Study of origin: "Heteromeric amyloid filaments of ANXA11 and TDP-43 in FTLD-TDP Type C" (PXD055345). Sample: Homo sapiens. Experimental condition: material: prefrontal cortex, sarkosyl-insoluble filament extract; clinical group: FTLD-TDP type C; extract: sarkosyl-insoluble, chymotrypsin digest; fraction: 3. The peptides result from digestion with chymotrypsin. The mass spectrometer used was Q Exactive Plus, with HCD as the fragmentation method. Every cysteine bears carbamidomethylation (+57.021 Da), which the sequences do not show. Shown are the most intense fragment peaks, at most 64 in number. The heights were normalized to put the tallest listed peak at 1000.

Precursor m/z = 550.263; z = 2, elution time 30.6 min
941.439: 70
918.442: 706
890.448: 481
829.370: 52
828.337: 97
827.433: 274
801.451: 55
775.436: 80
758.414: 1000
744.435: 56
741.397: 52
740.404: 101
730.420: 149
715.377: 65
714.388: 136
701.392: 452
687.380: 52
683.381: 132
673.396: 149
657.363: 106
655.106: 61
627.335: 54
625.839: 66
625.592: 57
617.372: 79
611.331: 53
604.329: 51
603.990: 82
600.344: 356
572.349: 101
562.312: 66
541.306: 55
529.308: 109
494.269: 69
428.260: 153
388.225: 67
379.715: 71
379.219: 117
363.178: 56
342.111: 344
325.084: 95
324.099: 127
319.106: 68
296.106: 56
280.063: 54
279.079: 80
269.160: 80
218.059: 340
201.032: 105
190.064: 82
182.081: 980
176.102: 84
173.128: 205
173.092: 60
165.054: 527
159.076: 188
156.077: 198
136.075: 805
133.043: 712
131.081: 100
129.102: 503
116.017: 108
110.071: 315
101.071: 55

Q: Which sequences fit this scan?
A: ASIRTATGCY 0.99

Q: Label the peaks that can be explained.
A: [(758.414, "b8+"), (182.081, "y1+"), (136.075, "imm(Y)"), (133.043, "imm(C(cam))"), (918.442, "b9+"), (890.448, "a9+"), (701.392, "b7+"), (600.344, "b6+"), (342.111, "y2+"), (218.059, "int(GC)"), (159.076, "b2+"), (428.260, "b4+"), (673.396, "a7+"), (730.420, "a8+"), (683.381, "b7-H2O+"), (324.099, "y2-H2O+"), (529.308, "b5+"), (572.349, "a6+"), (740.404, "b8-H2O+"), (131.081, "a2+"), (190.064, "int(GC-CO)"), (319.106, "int(TGC)"), (173.092, "int(TA)")]

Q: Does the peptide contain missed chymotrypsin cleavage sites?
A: It has none.